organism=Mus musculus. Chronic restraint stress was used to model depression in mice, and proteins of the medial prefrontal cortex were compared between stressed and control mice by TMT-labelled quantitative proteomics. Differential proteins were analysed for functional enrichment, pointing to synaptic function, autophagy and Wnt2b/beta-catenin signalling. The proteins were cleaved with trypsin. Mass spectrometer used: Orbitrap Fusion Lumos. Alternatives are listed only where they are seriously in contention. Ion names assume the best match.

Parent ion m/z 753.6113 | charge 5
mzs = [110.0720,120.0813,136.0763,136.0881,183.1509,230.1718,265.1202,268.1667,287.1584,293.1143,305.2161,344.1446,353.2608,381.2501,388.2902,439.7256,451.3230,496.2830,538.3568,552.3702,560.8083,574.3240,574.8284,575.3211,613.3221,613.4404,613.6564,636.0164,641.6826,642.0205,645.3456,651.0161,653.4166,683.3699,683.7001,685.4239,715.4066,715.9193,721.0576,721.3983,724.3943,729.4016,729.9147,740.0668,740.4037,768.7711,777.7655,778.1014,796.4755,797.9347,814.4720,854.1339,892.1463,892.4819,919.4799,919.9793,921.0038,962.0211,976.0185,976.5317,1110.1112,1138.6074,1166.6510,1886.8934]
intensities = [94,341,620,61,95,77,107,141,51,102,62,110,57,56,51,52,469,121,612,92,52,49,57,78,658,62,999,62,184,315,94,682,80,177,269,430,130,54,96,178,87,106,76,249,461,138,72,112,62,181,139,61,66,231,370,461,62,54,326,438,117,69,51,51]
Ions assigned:
613.6564	b14^3+i
651.0161	b15^3
613.3221	b14^3
136.0763	imm. Y
538.3568	y2
451.3230	y1
919.9793	b14^2+i
740.4037	b18^3+i
685.4239	y3
919.4799	b14^2
120.0813	imm. F
976.0185	b15^2
683.7001	b16^3+i
740.0668	b18^3
797.9347	b12^2
721.3983	b17^3+i
683.3699	b16^3
268.1667	internal-PLG
814.4720	y4
778.1014	b19^3+i
344.1446	internal-LDD
265.1202	internal-YE-CO
729.4016	b11^2
293.1143	internal-YE
721.0576	b17^3
110.0720	imm. H
777.7655	b19^3
892.1463	b22^3
305.2161	intact tag
574.8284	b7^2+i
381.2501	internal-LPLG
439.7256	b5^2
287.1584	b2^2
574.3240	b7^2
Rank 1: [TMTpro]-MHAAYIRPGGVHQDLPLGLLDDIYEFSK[TMTpro] (confidence 99%)
Molecular formula: C160[13C]14H269N39[15N]4O47S
Calculated mass: 3763.0053 Da
Cleavages seen: 16 of 27
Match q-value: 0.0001
From protein: NADH dehydrogenase [ubiquinone] iron-sulfur protein 2, mitochondrial (Ndufs2, Q91WD5)
Residues: 222-249
Taxon: Mus musculus
Neutral mass: 3763.020 Da